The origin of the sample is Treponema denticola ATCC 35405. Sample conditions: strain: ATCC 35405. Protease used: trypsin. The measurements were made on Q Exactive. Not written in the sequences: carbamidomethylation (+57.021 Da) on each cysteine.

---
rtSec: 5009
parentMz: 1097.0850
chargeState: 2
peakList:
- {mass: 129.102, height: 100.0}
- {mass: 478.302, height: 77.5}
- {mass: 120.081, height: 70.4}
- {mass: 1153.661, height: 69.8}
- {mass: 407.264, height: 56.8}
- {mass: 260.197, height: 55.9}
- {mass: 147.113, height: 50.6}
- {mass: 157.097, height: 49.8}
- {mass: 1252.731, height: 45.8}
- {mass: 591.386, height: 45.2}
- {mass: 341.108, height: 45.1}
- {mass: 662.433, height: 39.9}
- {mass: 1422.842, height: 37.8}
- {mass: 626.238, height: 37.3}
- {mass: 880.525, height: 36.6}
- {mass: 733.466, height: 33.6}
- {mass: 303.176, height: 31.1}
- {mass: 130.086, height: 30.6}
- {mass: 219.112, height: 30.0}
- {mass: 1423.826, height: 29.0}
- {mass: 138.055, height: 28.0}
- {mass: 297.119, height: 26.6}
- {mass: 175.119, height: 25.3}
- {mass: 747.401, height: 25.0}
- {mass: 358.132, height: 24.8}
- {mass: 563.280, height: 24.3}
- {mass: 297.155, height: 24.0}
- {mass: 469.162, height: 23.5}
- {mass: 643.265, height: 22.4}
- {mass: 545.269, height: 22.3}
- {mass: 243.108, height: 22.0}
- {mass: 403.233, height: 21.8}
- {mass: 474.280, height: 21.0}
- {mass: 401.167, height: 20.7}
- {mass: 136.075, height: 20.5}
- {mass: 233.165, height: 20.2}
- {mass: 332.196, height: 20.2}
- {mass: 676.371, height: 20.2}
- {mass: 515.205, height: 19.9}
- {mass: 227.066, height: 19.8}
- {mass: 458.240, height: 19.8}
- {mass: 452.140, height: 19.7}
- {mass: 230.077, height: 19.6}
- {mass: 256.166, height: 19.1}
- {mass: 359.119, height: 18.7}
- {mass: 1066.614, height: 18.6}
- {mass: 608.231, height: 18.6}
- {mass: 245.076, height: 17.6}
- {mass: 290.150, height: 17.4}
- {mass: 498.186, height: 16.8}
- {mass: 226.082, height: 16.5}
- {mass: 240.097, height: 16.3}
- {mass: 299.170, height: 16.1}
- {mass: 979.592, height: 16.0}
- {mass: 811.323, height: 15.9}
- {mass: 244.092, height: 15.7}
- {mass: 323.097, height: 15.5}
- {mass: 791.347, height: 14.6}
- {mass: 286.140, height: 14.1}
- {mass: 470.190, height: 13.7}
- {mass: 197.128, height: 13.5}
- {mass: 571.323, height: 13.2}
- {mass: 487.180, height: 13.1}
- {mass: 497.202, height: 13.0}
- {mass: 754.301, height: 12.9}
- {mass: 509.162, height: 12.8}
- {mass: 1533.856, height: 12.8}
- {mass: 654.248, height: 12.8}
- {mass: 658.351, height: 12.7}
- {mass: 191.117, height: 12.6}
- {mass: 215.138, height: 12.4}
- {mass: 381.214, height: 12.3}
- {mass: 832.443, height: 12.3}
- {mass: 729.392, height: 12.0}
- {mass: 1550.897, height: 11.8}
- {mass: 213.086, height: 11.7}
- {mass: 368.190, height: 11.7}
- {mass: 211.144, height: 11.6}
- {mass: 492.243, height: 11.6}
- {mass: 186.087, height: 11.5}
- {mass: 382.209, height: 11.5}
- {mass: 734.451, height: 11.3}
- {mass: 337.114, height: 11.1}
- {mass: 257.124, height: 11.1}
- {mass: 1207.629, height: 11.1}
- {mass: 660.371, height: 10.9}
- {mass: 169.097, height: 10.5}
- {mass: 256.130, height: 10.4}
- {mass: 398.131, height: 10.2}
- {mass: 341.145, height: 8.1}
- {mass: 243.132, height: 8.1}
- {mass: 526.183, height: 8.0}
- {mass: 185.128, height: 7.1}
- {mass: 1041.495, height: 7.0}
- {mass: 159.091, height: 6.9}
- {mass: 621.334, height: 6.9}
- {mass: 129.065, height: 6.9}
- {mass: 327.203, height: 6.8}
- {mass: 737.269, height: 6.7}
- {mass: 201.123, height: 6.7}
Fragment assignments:
147.11,y1
260.20,y2
407.26,y3
478.30,y4
591.39,y5
662.43,y6
733.47,y7
880.53,y8
979.59,y9
1066.61,y10
1153.66,y11
1252.73,y12
1422.84,y14
1550.90,y15
157.10,b2
286.14,b3
401.17,b4
515.21,b5
643.27,b6
130.09,y1-NH3
1533.86,y15-NH3
497.20,b5-H2O
498.19,b5-NH3
626.24,b6-NH3
754.30,b7-NH3
811.32,b8-NH3
129.10,a2
185.13,AL internal
186.09,QG internal
191.12,FA-CO internal
219.11,FA internal
227.07,ED-H2O internal
230.08,DN internal
243.11,NQ internal
245.08,ED internal
256.17,AAL internal
257.12,QQ internal
290.15,FAA internal
299.17,QGL internal
327.20,AALA internal
332.20,LAF internal
341.11,EDN-H2O internal
359.12,EDN internal
403.23,FAAL internal
487.18,EDNQ internal
120.08,imm F
Leading candidate: GVEDNQQGLVSSVFAALAFIK
Certainty: firm, 99%
Elemental formula: C99H157N25O31
Theoretical neutral mass: 2192.1477 Da
Precursor mass error: +3.5 ppm
Order not fixed by the main ion series: G1-V2, G8-L9